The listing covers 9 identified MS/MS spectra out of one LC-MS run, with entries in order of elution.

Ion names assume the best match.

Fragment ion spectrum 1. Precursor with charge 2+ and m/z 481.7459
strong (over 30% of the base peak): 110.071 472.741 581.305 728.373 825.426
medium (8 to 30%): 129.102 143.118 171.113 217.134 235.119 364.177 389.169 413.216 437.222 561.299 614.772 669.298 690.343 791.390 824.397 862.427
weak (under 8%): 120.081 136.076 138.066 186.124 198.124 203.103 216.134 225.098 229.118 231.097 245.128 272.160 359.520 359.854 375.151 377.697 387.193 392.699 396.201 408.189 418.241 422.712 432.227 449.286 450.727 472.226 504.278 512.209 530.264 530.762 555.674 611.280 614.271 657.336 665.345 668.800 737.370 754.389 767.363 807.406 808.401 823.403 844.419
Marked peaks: 418.241: y4; 581.305: y5; 728.373: y6; 825.426: y7; 413.216: y7^2+; 235.119: b2; 437.222: b7^2+; 808.401: y7-NH3; 364.177: b3-H2O; 392.699: b6-H2O^2+; 472.741: prec-H2O^2+; 217.134: int PF-CO; 245.128: int PF; 408.189: int PFY; 665.345: int PFYTR; 110.071: imm(H); 120.081: imm(F); 136.076: imm(Y)
First choice: HPFYTRAA 0.99
Theoretical neutral mass: 961.4770 Da
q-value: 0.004
Protein: Protein BTG1 (BTG1, P62324)

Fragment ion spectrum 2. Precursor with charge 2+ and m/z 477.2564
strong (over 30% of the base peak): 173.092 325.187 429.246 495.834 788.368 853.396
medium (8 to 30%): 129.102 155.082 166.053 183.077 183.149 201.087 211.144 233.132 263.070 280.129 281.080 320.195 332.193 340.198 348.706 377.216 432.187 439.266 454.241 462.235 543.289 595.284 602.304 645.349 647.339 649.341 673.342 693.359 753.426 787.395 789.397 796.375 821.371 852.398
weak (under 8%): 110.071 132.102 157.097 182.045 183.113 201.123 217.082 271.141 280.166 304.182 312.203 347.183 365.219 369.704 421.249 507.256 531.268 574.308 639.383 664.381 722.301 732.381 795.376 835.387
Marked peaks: 332.193: y3; 429.246: y4; 543.289: y5; 753.426: y7; 377.216: y7^2+; 201.087: b2; 183.077: b2-H2O; 280.129: b3-H2O; 507.256: b5-H2O; 173.092: a2; 325.187: int PLN; 340.198: int NPK
First choice: EAPLNPKAN 0.99
Theoretical neutral mass: 952.4978 Da
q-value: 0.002

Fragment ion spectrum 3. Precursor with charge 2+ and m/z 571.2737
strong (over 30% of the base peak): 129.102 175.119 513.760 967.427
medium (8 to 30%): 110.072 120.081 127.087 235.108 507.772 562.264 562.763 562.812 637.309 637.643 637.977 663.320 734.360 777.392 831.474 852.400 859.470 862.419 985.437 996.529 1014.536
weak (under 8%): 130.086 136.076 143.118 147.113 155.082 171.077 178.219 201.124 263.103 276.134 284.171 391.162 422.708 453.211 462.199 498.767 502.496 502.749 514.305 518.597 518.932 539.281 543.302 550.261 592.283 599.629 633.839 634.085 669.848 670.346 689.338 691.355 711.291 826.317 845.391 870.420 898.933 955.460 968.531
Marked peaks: 175.119: y1; 453.211: y3; 513.760: y8^2+; 263.103: b2; 391.162: b3; 462.199: b4; 689.338: b6; 852.400: b7; 967.427: b8; 592.283: y4-NH3; 663.320: y5-NH3; 734.360: y6-NH3; 862.419: y7-NH3; 235.108: a2; 562.264: prec-H2O^2+; 562.763: prec-NH3^2+; 276.134: int FQ; 120.081: imm(F); 136.076: imm(Y)
First choice: DFQAARYDR 0.99
Theoretical neutral mass: 1140.5312 Da
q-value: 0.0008
Protein: Kelch-like protein 21 (KLHL21, Q9UJP4)

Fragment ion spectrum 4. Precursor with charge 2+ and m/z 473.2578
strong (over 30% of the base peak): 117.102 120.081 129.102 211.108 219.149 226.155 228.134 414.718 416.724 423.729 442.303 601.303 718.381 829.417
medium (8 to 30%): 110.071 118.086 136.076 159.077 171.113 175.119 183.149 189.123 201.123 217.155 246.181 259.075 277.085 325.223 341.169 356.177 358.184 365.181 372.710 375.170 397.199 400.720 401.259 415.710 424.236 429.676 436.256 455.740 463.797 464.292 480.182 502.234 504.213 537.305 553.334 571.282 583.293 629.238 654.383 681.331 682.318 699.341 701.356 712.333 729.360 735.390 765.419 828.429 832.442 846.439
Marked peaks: 118.086: y1; 217.155: y2; 442.303: y4; 718.381: y6; 846.439: y7; 228.134: b2; 375.170: b3; 504.213: b4; 729.360: b6; 365.181: b6^2+; 828.429: b7; 414.718: b7^2+; 553.334: y5-H2O; 654.383: y6-CH4SO; 701.356: y6-NH3; 829.417: y7-NH3; 211.108: b2-NH3; 712.333: b6-NH3; 356.177: b6-H2O^2+; 325.223: int PKV; 502.234: int M[Oxidation]EPK
First choice: VQM[Oxidation]EPKVV 0.99
Theoretical neutral mass: 944.5001 Da
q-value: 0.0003
Protein: Eukaryotic translation initiation factor 2 subunit 1 (EIF2S1, P05198)

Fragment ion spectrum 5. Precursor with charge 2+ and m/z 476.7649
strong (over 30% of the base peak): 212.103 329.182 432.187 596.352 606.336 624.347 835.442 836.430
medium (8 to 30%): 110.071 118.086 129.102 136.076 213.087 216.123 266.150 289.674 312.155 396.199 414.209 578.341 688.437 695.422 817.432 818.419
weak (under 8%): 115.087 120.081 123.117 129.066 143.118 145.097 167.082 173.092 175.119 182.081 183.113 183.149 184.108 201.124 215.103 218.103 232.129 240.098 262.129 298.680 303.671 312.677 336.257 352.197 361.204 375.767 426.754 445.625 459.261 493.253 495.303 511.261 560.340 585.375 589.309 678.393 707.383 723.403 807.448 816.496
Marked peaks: 118.086: y1; 232.129: y2; 329.182: y3; 695.422: y6; 414.209: b3; 511.261: b4; 624.347: b5; 312.677: b5^2+; 361.204: b6^2+; 835.442: b7; 215.103: y2-NH3; 312.155: y3-NH3; 678.393: y6-NH3; 240.098: b2-H2O; 396.199: b3-H2O; 493.253: b4-H2O; 606.336: b5-H2O; 303.671: b5-H2O^2+; 352.197: b6-H2O^2+; 817.432: b7-H2O; 818.419: b7-NH3; 596.352: a5; 807.448: a7; 184.108: int PN-CO; 212.103: int PN; 495.303: int QRPL
First choice: EQRPLPNV 0.99
Theoretical neutral mass: 951.5138 Da
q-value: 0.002
Protein: Uncharacterized protein C1orf198 (C1orf198, Q9H425)

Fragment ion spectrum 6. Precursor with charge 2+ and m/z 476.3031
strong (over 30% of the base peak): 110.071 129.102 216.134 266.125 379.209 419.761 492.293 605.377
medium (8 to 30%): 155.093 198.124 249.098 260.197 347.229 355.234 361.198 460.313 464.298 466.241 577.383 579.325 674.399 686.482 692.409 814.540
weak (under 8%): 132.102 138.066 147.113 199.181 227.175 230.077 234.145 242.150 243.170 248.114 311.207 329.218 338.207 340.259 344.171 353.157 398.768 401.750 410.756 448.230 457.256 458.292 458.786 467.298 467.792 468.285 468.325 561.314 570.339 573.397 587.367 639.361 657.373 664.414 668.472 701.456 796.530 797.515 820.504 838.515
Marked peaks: 132.102: y1; 260.197: y2; 347.229: y3; 460.313: y4; 573.397: y5; 686.482: y6; 814.540: y7; 266.125: b2; 379.209: b3; 492.293: b4; 605.377: b5; 692.409: b6; 820.504: b7; 410.756: b7^2+; 243.170: y2-NH3; 329.218: y3-H2O; 668.472: y6-H2O; 796.530: y7-H2O; 797.515: y7-NH3; 398.768: y7-H2O^2+; 248.114: b2-H2O; 249.098: b2-NH3; 361.198: b3-H2O; 587.367: b5-H2O; 674.399: b6-H2O; 401.750: b7-H2O^2+; 464.298: a4; 577.383: a5; 664.414: a6; 467.298: prec-H2O^2+; 467.792: prec-NH3^2+; 198.124: int SK-H2O; 199.181: int LI-CO; 216.134: int SK; 227.175: int LI; 242.150: int QL; 340.259: int LIL; 355.234: int QLI; 110.071: imm(H)
First choice: HQLILSKL 0.99
Theoretical neutral mass: 950.5913 Da
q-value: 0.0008
Protein: Stromal membrane-associated protein 1 (SMAP1, Q8IYB5)

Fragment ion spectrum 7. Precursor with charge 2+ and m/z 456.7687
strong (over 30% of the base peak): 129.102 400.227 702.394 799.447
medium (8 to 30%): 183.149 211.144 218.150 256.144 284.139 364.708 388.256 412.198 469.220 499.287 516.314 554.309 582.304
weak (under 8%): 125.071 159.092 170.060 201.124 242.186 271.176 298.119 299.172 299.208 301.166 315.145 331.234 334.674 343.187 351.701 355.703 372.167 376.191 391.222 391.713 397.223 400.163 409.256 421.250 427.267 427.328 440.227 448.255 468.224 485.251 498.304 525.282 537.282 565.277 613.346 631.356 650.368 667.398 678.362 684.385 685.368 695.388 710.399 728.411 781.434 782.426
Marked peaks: 218.150: y2; 331.234: y3; 388.256: y4; 516.314: y5; 702.394: y6; 351.701: y6^2+; 799.447: y7; 400.227: y7^2+; 211.144: b2; 397.223: b3; 525.282: b4; 582.304: b5; 695.388: b6; 201.124: y2-NH3; 499.287: y5-NH3; 685.368: y6-NH3; 343.187: y6-NH3^2+; 782.426: y7-NH3; 391.713: y7-NH3^2+; 565.277: b5-NH3; 678.362: b6-NH3; 183.149: a2; 554.309: a5; 667.398: a6; 448.255: prec-NH3^2+; 242.186: int LK; 256.144: int PW-CO; 284.139: int PW; 299.172: int QGL; 299.208: int GLK; 315.145: int WQ; 372.167: int WQG; 412.198: int PWQ; 427.267: int QGLK; 469.220: int PWQG; 485.251: int WQGL; 710.399: int PWQGLK; 159.092: imm(W)
First choice: LPWQGLKA 0.99
Theoretical neutral mass: 911.5229 Da
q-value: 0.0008

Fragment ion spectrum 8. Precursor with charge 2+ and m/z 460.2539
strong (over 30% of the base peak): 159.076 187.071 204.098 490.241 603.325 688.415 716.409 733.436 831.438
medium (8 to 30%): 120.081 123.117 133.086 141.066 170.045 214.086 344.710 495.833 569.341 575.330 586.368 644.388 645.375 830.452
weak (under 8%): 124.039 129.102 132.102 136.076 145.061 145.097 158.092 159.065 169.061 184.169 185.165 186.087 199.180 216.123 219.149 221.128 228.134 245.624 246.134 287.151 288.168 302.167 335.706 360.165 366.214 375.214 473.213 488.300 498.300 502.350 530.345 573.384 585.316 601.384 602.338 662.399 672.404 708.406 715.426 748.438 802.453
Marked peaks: 204.098: y2; 586.368: y5; 733.436: y6; 187.071: b2; 490.241: b4; 245.624: b4^2+; 603.325: b5; 302.167: b5^2+; 716.409: b6; 830.452: b7; 186.087: y2-H2O; 569.341: y5-NH3; 169.061: b2-H2O; 473.213: b4-NH3; 585.316: b5-H2O; 159.076: a2; 575.330: a5; 688.415: a6; 802.453: a7; 228.134: int IN; 375.214: int AFR; 488.300: int AFRL; 530.345: int FRLI; 120.081: imm(F)
First choice: DAFRLINA 0.99
Theoretical neutral mass: 918.4923 Da
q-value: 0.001
Protein: 26S proteasome non-ATPase regulatory subunit 14 (PSMD14, O00487)

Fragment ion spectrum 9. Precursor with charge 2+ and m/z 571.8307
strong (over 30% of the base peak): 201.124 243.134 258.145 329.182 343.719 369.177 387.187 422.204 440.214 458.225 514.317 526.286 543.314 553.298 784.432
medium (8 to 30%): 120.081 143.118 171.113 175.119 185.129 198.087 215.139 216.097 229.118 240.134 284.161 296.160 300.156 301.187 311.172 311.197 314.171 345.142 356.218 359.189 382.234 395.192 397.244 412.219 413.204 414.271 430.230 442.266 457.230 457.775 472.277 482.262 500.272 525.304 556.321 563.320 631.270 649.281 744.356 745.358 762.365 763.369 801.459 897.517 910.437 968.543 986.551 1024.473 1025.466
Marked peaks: 175.119: y1; 343.719: y5^2+; 801.459: y6; 457.775: y7^2+; 514.317: y8^2+; 229.118: b2; 457.230: b4; 968.543: b8; 556.321: y4-NH3; 784.432: y6-NH3; 897.517: y7-NH3; 201.124: a2; 563.320: prec-NH3^2+
First choice: DLLDILRER 0.99
Theoretical neutral mass: 1141.6455 Da
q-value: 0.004
Protein: CASP8 and FADD-like apoptosis regulator (CFLAR, O15519)

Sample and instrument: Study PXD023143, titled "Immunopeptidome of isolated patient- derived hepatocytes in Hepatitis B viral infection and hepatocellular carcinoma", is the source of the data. This sample is of Homo sapiens origin. The study maps HLA class I peptides presented by primary hepatocytes isolated from liver tissue of patients with HBV infection and/or hepatocellular carcinoma, to find HBV-derived and tumour-associated antigen peptides for immunotherapy. Hepatocytes from tumour-free and tumour tissues were isolated without perfusion, HLA-I complexes were immunoprecipitated, and the eluted peptides were identified by LC-MS/MS. Recorded for this sample: extract: HLA-I bound peptides (immunoprecipitation). Sample preparation did not include digestion with a protease. The peptide ions were fragmented by HCD; the mass spectrometer was Orbitrap Fusion Lumos.